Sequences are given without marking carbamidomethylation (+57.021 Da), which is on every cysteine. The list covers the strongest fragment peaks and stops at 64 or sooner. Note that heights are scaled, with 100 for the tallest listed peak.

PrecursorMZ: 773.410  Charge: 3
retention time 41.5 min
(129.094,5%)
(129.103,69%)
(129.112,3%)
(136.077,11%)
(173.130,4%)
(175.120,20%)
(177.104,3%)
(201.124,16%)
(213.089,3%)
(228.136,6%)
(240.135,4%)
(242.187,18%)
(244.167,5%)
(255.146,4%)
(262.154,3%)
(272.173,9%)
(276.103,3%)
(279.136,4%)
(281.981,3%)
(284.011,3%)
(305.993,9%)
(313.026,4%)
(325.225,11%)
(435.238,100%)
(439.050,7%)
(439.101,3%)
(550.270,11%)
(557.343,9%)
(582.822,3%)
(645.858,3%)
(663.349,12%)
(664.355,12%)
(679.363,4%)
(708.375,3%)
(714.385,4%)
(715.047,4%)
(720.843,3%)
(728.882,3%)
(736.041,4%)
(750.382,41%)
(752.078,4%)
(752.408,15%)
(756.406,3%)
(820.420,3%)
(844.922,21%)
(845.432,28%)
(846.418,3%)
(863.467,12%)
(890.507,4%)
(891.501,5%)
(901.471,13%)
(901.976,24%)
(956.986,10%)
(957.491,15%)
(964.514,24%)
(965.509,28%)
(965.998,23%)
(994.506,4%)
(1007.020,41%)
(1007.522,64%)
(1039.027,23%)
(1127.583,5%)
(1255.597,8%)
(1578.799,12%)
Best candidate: IKM[Oxidation]QIGSRNFYTLSIDYPR
Estimated confidence: 99%
Mods: oxidation on M3; Formula: C104H164N28O30S; Monoisotopic mass: 2317.1889 Da; Share of listed intensity explained: 65%; Backbone bonds with an ion: 13 of 18; Source protein: Probable inactive ribonuclease-like protein 13 (RNASE13, Q5GAN3); Protein positions: 23-41; Taxon: Homo sapiens; Precursor neutral mass: 2317.208 Da
Explained peaks:
y1 +R	175.120
y2 +P	272.173
y3 +Y	435.238
y4 +D	550.270
y5 +I	663.349
y6 +S	750.382
y7 +L	863.467
y8 +T	964.514
y9 +Y	1127.583
y14 2+	844.922
y15 2+ +I	901.471
y16 2+ +Q	965.509
y17 2+ +M[Oxidation]	1039.027
b2 +IK	242.187
y2-NH3	255.146
y16-NH3 2+	956.986
y17-CH4SO 2+	1007.020
b3-CH4SO	325.225
b7-H2O	756.406
prec-CH4SO 3+	752.078
int(LS-CO)	173.130
int(LS)	201.124
int(M[Oxidation]Q)	276.103
imm. Y	136.077
y15 2+ M+1	901.976
y16-NH3 2+ M+1	957.491
y17-CH4SO 2+ M+1	1007.522

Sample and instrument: The origin of the sample is Homo sapiens. The spectra were recorded with HCD fragmentation.